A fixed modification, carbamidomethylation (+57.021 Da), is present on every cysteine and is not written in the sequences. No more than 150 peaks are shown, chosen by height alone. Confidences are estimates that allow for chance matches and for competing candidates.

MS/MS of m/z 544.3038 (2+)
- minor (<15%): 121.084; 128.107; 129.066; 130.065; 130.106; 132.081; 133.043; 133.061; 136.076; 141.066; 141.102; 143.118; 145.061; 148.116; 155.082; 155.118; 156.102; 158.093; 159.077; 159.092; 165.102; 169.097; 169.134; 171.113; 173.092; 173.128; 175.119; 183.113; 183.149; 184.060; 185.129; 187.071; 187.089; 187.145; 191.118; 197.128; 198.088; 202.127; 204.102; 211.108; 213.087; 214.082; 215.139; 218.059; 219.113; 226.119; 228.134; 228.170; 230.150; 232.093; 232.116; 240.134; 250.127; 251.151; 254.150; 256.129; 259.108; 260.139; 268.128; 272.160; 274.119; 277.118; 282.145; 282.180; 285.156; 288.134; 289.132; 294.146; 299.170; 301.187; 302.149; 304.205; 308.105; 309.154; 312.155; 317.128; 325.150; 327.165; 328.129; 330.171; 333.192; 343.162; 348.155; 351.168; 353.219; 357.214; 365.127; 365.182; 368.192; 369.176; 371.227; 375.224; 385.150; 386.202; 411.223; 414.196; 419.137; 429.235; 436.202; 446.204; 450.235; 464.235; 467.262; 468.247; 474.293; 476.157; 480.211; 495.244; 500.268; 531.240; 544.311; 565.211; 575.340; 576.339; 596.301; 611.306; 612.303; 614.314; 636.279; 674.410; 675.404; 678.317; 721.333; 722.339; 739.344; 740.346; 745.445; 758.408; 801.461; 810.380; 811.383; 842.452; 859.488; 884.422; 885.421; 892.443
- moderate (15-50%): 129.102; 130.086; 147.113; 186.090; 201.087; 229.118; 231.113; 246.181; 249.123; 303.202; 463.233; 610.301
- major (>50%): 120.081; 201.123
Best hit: DINAVTVEVK, secure, 99%
Modifications: none; Calculated monoisotopic mass: 1086.5921 Da; Precursor error: +0.9 ppm; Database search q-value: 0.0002; Protein match: Methyl-accepting chemotaxis protein (TDE_2270, Q73KE8); Residues: 619-628; Taxon: Treponema denticola; Neutral mass: 1086.593 Da; Order not shown by the fragments: D1-I2
Peak labels: y1-H2O 129.102 | y1-NH3 130.086 | y1-H2O isotope 130.106 | y1 147.113 | y1 isotope 148.116 | a2 201.123 | a2 isotope 202.127 | b2-H2O 211.108 | y2-H2O 228.170 | b2 229.118 | y2 246.181 | internal AVT-H2O 254.150 | internal AVT 272.160 | internal NAV 285.156 | internal INA 299.170 | b3-H2O 325.150 | b3 343.162 | y3-H2O 357.214 | internal AVTV 371.227 | y3 375.224 | a4 386.202 | b4 414.196 | internal VTVE 429.235 | y4 474.293 | y5 575.340 | y5 isotope 576.339 | b6-H2O 596.301 | b6 614.314 | y6 674.410 | y7 745.445 | y8 859.488

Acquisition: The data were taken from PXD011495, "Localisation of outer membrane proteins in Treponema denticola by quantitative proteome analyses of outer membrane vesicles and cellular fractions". This one is from Treponema denticola ATCC 35405. Recorded for this sample: strain: ATCC 35405. The digest was prepared with trypsin. These spectra were measured on Q Exactive.